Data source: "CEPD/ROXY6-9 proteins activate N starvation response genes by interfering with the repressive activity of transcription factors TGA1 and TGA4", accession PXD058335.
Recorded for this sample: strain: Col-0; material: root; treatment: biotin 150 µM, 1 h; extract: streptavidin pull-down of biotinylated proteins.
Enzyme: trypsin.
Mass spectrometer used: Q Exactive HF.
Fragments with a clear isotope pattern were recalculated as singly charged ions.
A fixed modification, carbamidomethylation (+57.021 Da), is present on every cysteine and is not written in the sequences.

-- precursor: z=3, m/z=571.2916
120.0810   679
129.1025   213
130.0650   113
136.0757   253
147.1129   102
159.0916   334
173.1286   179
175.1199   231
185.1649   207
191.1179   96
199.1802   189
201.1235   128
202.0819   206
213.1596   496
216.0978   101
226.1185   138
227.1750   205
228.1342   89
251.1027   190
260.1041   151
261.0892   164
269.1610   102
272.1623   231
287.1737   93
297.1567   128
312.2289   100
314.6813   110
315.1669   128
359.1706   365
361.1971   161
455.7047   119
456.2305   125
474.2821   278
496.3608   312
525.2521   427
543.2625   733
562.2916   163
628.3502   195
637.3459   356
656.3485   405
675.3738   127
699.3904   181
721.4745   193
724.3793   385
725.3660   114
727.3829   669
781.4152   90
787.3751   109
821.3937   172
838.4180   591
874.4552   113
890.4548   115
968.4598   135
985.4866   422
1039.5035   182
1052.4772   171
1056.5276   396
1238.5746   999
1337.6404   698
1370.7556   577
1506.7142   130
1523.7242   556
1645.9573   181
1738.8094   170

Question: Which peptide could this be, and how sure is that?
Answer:
1) RNGQSIAFNSYIWR: 99%

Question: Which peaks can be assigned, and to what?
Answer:
- 120.0810: immonium F
- 136.0757: immonium Y
- 159.0916: immonium W
- 173.1286: internal SI-CO
- 175.1199: y1
- 201.1235: internal SI
- 202.0819: internal NS
- 216.0978: internal QS
- 251.1027: internal SY
- 272.1623: internal SIA
- 361.1971: y2
- 456.2305: b4
- 474.2821: y3
- 525.2521: b5-H2O
- 543.2625: b5
- 628.3502: a6
- 637.3459: y4
- 656.3485: b6
- 699.3904: a7
- 724.3793: y5
- 727.3829: b7
- 821.3937: y6-NH3
- 838.4180: y6
- 874.4552: b8
- 968.4598: y7-NH3
- 985.4866: y7
- 1039.5035: y8-NH3
- 1056.5276: y8
- 1238.5746: b11

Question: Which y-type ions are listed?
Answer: y1, y2, y3, y4, y5, y6, y7 and y8.

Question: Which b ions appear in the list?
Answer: b4, b5, b6, b7, b8 and b11.